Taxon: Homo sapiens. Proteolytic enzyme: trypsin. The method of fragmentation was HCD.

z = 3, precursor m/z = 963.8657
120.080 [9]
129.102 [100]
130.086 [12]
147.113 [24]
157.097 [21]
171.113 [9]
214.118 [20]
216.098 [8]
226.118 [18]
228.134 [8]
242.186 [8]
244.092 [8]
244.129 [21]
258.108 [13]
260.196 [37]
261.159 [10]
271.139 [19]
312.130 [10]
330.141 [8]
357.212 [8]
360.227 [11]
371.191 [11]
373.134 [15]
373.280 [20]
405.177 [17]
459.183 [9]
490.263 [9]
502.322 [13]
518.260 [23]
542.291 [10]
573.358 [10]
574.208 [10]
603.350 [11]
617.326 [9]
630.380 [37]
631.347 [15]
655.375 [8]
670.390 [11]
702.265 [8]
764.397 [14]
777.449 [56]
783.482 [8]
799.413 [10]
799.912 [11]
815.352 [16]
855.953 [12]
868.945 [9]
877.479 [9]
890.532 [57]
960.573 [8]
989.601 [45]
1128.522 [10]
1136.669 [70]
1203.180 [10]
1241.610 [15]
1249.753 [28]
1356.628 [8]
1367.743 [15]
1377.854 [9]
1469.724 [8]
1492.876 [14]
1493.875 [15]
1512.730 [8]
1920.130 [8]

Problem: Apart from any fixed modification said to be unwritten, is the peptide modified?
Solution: Modified: yes (carbamylation on the N-terminus).

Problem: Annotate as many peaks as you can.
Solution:
a_1 129.102
y_10 1136.669
y_8 890.532
y_7 777.449
y_9 989.601
y_2 260.196
y_6 630.380
y_11 1249.753
y_1 147.113
b_1 157.097
int. DK 244.129
y_3 373.280
b_2 214.118
b_3 271.139
int. FGAE 405.177
y_13 M+1 1493.875
int. QED 373.134
y_13 1492.876
int. QE 258.108
y_4 502.322
y_1-17 130.086
int. GAEI 371.191
int. LFV 360.227
int. LF 261.159
y_5 573.358
Imm-F 120.080
y_12 1377.854
b_16-17^2 868.945
int. SQ 216.098
int. DQ 244.092
int. IDK 357.212
b_14 1512.730
int. GGSQ 330.141
y_2-18 242.186

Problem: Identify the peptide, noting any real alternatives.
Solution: [Carbamyl]-LGGSQEDQIKNAIDKLFVLFGAEILK (0.98)